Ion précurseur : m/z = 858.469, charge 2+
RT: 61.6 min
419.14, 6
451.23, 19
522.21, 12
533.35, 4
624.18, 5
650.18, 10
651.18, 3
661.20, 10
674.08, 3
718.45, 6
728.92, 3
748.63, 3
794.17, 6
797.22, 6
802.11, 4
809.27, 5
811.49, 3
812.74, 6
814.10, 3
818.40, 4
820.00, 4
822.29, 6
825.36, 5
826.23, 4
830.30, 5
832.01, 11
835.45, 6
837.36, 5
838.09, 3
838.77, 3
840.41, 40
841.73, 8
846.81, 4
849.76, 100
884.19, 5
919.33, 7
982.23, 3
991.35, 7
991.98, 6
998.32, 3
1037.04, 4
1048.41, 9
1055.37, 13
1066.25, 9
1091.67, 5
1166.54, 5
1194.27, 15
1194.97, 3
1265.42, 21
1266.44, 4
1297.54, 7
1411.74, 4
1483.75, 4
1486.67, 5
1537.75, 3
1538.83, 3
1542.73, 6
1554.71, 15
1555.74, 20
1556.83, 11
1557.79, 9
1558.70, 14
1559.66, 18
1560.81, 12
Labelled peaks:
451.23,y1+ +K[TMTpro]
522.21,y2+ +A
650.18,y3+ +Q
797.22,y4+ +F
998.32,y6+ +NS
1055.37,y7+ +G
1297.54,y9+ +NQ
419.14,b1+ +[TMTpro]-N
661.20,b3+ +NQ
832.01,b5+ +GN
919.33,b6+ +S
1066.25,b7+ +F
1194.27,b8+ +Q
1265.42,b9+ +A
814.10,b5-H2O+
1048.41,b7-H2O+
849.76,precursor-H2O++
651.18,y3+ isotope
1266.44,b9+ isotope
Candidate sequences:
#1 [TMTpro]-NNQGNSFQAK[TMTpro] (prob. 99%)
Elemental formula: C61[13C]14H120N18[15N]4O23 | Theoretical neutral mass: 1714.9248 Da | Intensity explained: 47% | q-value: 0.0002 | Protein match: PHD finger protein 20-like protein 1 (PHF20L1, A8MW92) | Protein positions: 265-274 | Neutral mass: 1714.923 Da

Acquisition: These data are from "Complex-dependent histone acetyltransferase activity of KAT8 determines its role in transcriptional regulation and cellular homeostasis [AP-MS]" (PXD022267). organism=Homo sapiens. Proteins were digested with trypsin. Acquisition: CID on Orbitrap Fusion Lumos. The fragment scans are low resolution (about ±0.5 m/z).